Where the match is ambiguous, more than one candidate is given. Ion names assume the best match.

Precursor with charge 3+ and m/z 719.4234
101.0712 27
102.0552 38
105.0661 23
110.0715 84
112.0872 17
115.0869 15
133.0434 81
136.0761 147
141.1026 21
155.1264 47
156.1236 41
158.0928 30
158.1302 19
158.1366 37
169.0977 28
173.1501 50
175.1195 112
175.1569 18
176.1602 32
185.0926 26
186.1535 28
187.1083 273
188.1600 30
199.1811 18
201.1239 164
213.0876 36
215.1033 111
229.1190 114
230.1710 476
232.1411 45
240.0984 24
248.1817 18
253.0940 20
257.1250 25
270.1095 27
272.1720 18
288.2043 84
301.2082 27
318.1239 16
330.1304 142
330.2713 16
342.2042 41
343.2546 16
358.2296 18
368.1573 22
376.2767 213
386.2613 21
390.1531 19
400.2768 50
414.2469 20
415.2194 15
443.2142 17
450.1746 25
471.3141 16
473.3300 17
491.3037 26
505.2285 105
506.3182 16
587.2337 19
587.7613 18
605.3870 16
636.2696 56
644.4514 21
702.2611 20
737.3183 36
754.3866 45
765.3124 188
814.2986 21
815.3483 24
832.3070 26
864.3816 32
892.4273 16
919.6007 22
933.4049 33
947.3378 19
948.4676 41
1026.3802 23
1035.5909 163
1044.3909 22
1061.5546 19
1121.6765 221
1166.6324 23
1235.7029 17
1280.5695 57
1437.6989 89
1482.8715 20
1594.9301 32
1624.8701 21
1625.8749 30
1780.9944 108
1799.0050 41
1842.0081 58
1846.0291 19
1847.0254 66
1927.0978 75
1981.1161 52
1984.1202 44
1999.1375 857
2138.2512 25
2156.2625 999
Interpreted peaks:
- 102.06: immonium E
- 230.17: whole tag
- 376.28: y1
- 491.30: y2
- 644.45: b2
- 919.60: y4
- 1035.59: b5
- 1121.68: y6
- 1166.63: b6
- 1594.93: b8
- 1780.99: b10
- 2156.26: parent
Ranking:
#1 [TMT6plex]-GK[TMT6plex]FEDMAK[TMT6plex]ADK[TMT6plex]: 90%
Formula: C85[13C]16H166N18[15N]4O26S
Bonds covered: 7 of 10
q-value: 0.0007

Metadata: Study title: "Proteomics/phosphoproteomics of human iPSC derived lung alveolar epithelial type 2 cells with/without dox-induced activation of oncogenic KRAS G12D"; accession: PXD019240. Source organism: Homo sapiens. The sample: strain: iPSC line with NKX2-1 GFP and SFTPC tdTomato reporters; material: iPSC-derived alveolar epithelial type 2 cells; genotype: doxycycline-inducible KRAS G12D in AAVS1; extract: whole proteome; tmt mix: doxycycline vs vehicle. Enzyme used for proteolysis: trypsin. Acquired on Q Exactive HF-X. Note that fragments of known charge are reported as if singly charged.